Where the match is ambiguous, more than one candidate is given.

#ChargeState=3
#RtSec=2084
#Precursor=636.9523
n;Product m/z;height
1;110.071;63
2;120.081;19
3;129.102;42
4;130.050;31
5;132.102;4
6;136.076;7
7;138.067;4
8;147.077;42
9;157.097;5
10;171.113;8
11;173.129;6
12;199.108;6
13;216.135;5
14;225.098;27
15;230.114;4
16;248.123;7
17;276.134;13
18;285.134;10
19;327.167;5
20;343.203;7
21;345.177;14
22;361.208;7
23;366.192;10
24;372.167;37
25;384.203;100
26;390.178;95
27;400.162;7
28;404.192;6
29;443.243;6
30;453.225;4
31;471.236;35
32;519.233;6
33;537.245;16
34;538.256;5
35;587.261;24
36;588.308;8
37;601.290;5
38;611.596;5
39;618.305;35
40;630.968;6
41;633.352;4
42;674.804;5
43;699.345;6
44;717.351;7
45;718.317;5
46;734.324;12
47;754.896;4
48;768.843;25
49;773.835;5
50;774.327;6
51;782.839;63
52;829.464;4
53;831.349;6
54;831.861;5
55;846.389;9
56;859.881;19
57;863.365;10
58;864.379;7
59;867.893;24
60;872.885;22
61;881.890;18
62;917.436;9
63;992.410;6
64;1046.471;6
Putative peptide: PRSMDFEEAERSEPTQ [99%]
PTMs: none | Chemical formula: C78H121N23O31S | Share of listed intensity explained: 34% | Backbone bonds with an ion: 11 of 15 | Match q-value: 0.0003 | Residues whose order the peaks leave open: P1-D5
Assignments:
immonium F 120.081
y1-17 130.050
y1 147.077
y2-18 230.114
y2 248.123
b5-18^2 285.134
y3-18 327.167
y3 345.177
b5 587.261
b11^2 674.804
y6-18 699.345
y6 717.351
b12^2 718.317
b6 734.324
b13-18^2 773.835
b13-17^2 774.327
b13^2 782.839
b14^2 831.349
y7 846.389
b7 863.365
b15-18^2 872.885
b15^2 881.890
y8 917.436
b8 992.410
y9 1046.471

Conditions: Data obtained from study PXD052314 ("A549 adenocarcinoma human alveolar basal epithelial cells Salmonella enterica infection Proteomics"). Species listed for the study: Escherichia coli and Homo sapiens. The peptides under study were measured in the absence of a protease digestion step. Mass spectrometer: Orbitrap Exploris 480. Fragmentation method: HCD.